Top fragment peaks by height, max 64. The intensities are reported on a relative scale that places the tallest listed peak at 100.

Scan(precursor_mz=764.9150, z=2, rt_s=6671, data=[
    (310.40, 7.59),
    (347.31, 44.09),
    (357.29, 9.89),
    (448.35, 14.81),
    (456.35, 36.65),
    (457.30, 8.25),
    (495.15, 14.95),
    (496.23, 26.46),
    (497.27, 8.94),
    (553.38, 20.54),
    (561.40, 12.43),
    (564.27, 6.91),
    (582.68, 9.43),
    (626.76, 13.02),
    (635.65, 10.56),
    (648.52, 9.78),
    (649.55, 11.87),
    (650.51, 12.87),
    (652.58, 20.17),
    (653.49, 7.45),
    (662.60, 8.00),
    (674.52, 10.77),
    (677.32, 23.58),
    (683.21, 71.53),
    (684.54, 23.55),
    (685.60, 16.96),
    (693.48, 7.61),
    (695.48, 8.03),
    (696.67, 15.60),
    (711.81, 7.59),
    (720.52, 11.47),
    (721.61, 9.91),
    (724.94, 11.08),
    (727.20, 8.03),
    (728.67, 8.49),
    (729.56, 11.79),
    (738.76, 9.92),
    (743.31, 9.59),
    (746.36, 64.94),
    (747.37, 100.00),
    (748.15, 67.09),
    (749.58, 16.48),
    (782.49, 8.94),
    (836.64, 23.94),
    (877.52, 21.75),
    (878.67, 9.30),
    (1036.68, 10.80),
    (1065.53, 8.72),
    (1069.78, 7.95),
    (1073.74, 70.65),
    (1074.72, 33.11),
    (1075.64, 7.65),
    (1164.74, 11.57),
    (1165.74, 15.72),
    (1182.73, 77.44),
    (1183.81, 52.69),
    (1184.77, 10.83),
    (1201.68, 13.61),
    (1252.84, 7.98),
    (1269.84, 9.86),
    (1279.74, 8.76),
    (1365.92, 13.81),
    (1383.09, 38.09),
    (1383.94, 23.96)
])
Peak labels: b11 (1182.73), y10 (1073.74), b11 M+1 (1183.81), y3 (347.31), b4 (456.35), y10 M+1 (1074.72), y8 (877.52), b5 (553.38), b6 (652.58), b7-H2O (749.58), b11-NH3 (1165.74), b13-NH3 (1365.92), y11 (1201.68), y5 (561.40), b11-H2O (1164.74), b12 (1269.84), y6 (648.52), y8 M+1 (878.67), b4 M+1 (457.30), b12-NH3 (1252.84), b10 (1069.78), b3-H2O (310.40), b6 M+1 (653.49)
Potential peptides:
1. LTLQPVDNSTISLQ	99%
Mods: none; Calculated mass: 1527.8144 Da; Precursor mass error: +0.7 ppm; Explained intensity: 40%; Protein: Calponin-3 (CNN3, Q15417); Position in protein: 233-246; Protein's organism: Homo sapiens; Observed mass: 1527.815 Da; Specificity: one end was not made by the enzyme; Order not fixed by the main ion series: L1-L3, D7-N8, L13-Q14

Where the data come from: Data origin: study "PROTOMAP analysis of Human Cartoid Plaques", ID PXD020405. The sample was prepared from Homo sapiens. The sample: material: carotid atherosclerotic plaque tissue; clinical group: carotid atherosclerosis; method: SDS-PAGE in-gel tryptic digest, label-free LC-MS/MS; fraction: gel band 18. Digestion enzyme: trypsin. Fragmentation | CID. Fragment masses are of low resolution, good to about 0.5 m/z.